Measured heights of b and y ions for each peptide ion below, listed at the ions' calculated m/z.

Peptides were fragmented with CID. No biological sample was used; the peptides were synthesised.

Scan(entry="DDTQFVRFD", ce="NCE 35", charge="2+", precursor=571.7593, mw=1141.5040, peaks={
    231.061: (56, "b2"),
    281.113: (261, "y2"),
    332.109: (68, "b3"),
    342.179: (4, "y5²⁺"),
    406.208: (21, "y6²⁺"),
    431.706: (85, "b7²⁺"),
    437.214: (1000, "y3"),
    456.732: (194, "y7²⁺"),
    460.167: (92, "b4"),
    505.241: (198, "b8²⁺"),
    514.246: (19, "y8²⁺"),
    536.283: (379, "y4"),
    607.236: (221, "b5"),
    683.351: (431, "y5"),
    706.304: (499, "b6"),
    811.410: (106, "y6"),
    862.405: (434, "b7"),
    912.457: (53, "y7"),
    1009.474: (57, "b8")
})

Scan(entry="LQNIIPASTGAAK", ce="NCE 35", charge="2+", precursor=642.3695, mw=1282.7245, peaks={
    218.150: (2, "y2"),
    242.150: (100, "b2"),
    267.648: (1, "y6²⁺"),
    289.187: (2, "y3"),
    303.166: (1, "y7²⁺"),
    346.208: (5, "y4"),
    356.193: (98, "b3"),
    408.235: (3, "y9²⁺"),
    447.256: (10, "y5"),
    469.277: (269, "b4"),
    521.798: (19, "y11²⁺"),
    534.288: (15, "y6"),
    582.361: (390, "b5"),
    585.828: (30, "y12²⁺"),
    605.325: (10, "y7"),
    679.414: (4, "b6"),
    702.378: (1000, "y8"),
    750.451: (6, "b7"),
    815.462: (543, "y9"),
    837.483: (6, "b8"),
    928.546: (81, "y10"),
    938.531: (4, "b9"),
    995.552: (1, "b10"),
    1042.589: (344, "y11"),
    1066.589: (6, "b11"),
    1137.626: (6, "b12")
})

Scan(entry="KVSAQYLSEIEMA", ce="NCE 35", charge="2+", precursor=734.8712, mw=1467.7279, peaks={
    221.095: (26, "y2"),
    228.171: (9, "b2"),
    315.203: (12, "b3"),
    339.184: (12, "b6²⁺"),
    350.138: (43, "y3"),
    386.240: (23, "b4"),
    439.243: (10, "b8²⁺"),
    463.222: (42, "y4"),
    503.764: (11, "b9²⁺"),
    514.298: (57, "b5"),
    560.306: (53, "b10²⁺"),
    592.265: (25, "y5"),
    624.827: (361, "b11²⁺"),
    677.362: (125, "b6"),
    679.297: (208, "y6"),
    690.347: (1000, "b12²⁺"),
    790.446: (147, "b7"),
    792.381: (63, "y7"),
    877.478: (41, "b8"),
    955.444: (36, "y8"),
    1006.520: (73, "b9"),
    1083.503: (25, "y9"),
    1119.604: (128, "b10"),
    1154.540: (21, "y10"),
    1241.572: (16, "y11"),
    1248.647: (188, "b11"),
    1340.640: (26, "y12")
})

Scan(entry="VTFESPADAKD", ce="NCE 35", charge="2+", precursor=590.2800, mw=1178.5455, peaks={
    201.123: (137, "b2"),
    260.124: (2, "y5²⁺"),
    262.140: (104, "y2"),
    308.650: (3, "y6²⁺"),
    333.177: (167, "y3"),
    348.192: (15, "b3"),
    352.167: (7, "y7²⁺"),
    416.688: (6, "y8²⁺"),
    448.204: (86, "y4"),
    477.234: (217, "b4"),
    490.222: (639, "y9²⁺"),
    519.241: (35, "y5"),
    523.761: (153, "b10²⁺"),
    540.746: (165, "y10²⁺"),
    564.266: (109, "b5"),
    616.294: (430, "y6"),
    661.319: (9, "b6"),
    703.326: (678, "y7"),
    732.356: (52, "b7"),
    832.368: (344, "y8"),
    847.383: (165, "b8"),
    918.420: (222, "b9"),
    979.437: (1000, "y9"),
    1046.515: (13, "b10"),
    1080.484: (83, "y10")
})

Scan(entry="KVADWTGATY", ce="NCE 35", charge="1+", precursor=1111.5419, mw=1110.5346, peaks={
    354.166: (5, "y3"),
    411.187: (16, "y4"),
    414.235: (130, "b4"),
    512.235: (35, "y5"),
    600.314: (215, "b5"),
    698.314: (256, "y6"),
    701.362: (318, "b6"),
    758.383: (150, "b7"),
    813.341: (36, "y7"),
    829.420: (898, "b8"),
    884.378: (65, "y8"),
    930.468: (1000, "b9"),
    983.447: (18, "y9")
})

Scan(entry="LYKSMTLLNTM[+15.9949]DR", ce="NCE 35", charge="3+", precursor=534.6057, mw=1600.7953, peaks={
    175.119: (33, "y1"),
    203.128: (1, "b3²⁺"),
    219.094: (22, "y3²⁺"),
    269.618: (30, "y4²⁺"),
    277.155: (91, "b2"),
    290.146: (96, "y2"),
    312.165: (5, "b5²⁺"),
    326.640: (134, "y5²⁺"),
    362.689: (33, "b6²⁺"),
    383.182: (236, "y6²⁺"),
    405.250: (197, "b3"),
    419.231: (223, "b7²⁺"),
    437.181: (167, "y3"),
    439.724: (69, "y7²⁺"),
    475.773: (782, "b8²⁺"),
    490.247: (61, "y8²⁺"),
    492.282: (31, "b4"),
    538.229: (13, "y4"),
    555.768: (9, "y9²⁺"),
    583.318: (135, "b10²⁺"),
    599.284: (26, "y10²⁺"),
    623.322: (60, "b5"),
    652.272: (1000, "y5"),
    656.836: (99, "b11²⁺"),
    663.331: (233, "y11²⁺"),
    714.349: (41, "b12²⁺"),
    724.370: (129, "b6"),
    744.863: (66, "y12²⁺"),
    765.356: (173, "y6"),
    837.454: (634, "b7"),
    878.440: (10, "y7"),
    950.538: (219, "b8"),
    979.488: (4, "y8"),
    1064.581: (46, "b9"),
    1165.629: (2, "b10")
})

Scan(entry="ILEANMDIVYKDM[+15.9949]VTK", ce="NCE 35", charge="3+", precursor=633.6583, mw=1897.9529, peaks={
    227.175: (49, "b2"),
    248.160: (1, "y2"),
    347.229: (6, "y3"),
    356.218: (16, "b3"),
    369.197: (11, "y6²⁺"),
    427.255: (11, "b4"),
    450.728: (3, "y7²⁺"),
    494.264: (3, "y4"),
    500.263: (6, "y8²⁺"),
    541.298: (4, "b5"),
    556.805: (12, "y9²⁺"),
    609.291: (11, "y5"),
    614.318: (21, "y10²⁺"),
    672.339: (3, "b6"),
    679.838: (17, "y11²⁺"),
    703.355: (2, "b12²⁺"),
    736.860: (68, "y12²⁺"),
    737.386: (68, "y6"),
    772.378: (151, "y13²⁺"),
    776.873: (1, "b13²⁺"),
    787.365: (5, "b7"),
    836.900: (1000, "y14²⁺"),
    893.442: (128, "y15²⁺"),
    900.450: (4, "y7"),
    999.518: (3, "y8"),
    1112.602: (1, "y9"),
    1162.581: (1, "b10"),
    1227.629: (1, "y10")
})